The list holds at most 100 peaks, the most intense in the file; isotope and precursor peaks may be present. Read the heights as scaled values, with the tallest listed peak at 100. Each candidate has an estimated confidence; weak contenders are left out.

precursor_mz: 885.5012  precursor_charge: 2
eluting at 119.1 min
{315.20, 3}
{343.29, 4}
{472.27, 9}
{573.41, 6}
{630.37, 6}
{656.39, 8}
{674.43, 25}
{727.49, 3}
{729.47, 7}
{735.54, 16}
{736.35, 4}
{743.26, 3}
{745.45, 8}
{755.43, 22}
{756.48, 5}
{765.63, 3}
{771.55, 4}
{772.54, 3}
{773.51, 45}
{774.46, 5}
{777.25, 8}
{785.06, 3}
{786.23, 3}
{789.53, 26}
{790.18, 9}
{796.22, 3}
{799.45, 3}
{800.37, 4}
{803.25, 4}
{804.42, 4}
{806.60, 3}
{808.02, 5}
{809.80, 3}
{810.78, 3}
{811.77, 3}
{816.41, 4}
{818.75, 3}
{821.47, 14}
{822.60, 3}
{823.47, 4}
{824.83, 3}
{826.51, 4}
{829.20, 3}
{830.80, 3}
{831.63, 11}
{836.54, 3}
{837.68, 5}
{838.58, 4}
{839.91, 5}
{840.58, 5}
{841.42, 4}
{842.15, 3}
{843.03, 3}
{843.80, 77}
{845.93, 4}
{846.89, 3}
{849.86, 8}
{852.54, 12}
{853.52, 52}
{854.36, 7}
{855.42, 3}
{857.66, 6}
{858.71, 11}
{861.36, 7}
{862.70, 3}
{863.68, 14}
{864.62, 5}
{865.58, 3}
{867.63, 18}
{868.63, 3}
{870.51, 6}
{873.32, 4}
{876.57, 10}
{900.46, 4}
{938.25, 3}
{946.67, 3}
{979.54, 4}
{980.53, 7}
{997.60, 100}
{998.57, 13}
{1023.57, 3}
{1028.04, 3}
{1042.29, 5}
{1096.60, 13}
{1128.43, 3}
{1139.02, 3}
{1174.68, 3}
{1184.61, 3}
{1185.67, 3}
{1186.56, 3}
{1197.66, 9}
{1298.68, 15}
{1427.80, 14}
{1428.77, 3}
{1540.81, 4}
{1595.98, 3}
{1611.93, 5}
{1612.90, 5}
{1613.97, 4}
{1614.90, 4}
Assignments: 315.20 a(1), 343.29 b(1), 472.27 b(2), 573.41 b(3), 656.39 b(4)-H2O, 674.43 b(4), 745.45 a(5), 755.43 b(5)-H2O, 773.51 b(5), 774.46 b(5)+i, 852.54 b(6)-H2O, 853.52 b(6)-NH3, 854.36 b(6)-NH3+i, 870.51 b(6), 876.57 prec-H2O^2, 900.46 y(8), 979.54 y(9)-H2O, 980.53 y(9)-NH3, 997.60 y(9), 998.57 y(9)+i, 1096.60 y(10), 1197.66 y(11), 1298.68 y(12), 1427.80 y(13), 1428.77 y(13)+i, 1595.98 b(13)
Top hit: (tmt)-IETTVPPSTINVNR
Confidence: 99%
Competing matches: none
Modifications: a TMT 6/10/11-plex tag on the N-terminus | Molecular formula: C74[13C]4H133N20[15N]O25 | Calculated mass: 1768.9886 Da | Cleavages seen: 7 of 13 | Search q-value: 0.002 | Measured neutral mass: 1768.988 Da

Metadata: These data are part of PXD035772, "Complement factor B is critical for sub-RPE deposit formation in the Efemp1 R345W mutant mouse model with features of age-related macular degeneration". Sample species: Mus musculus. Proteins were cut into peptides with trypsin. The measurements used Orbitrap Fusion Lumos as the mass spectrometer and CID for fragmentation. Fragment m/z values are accurate only to about 0.5.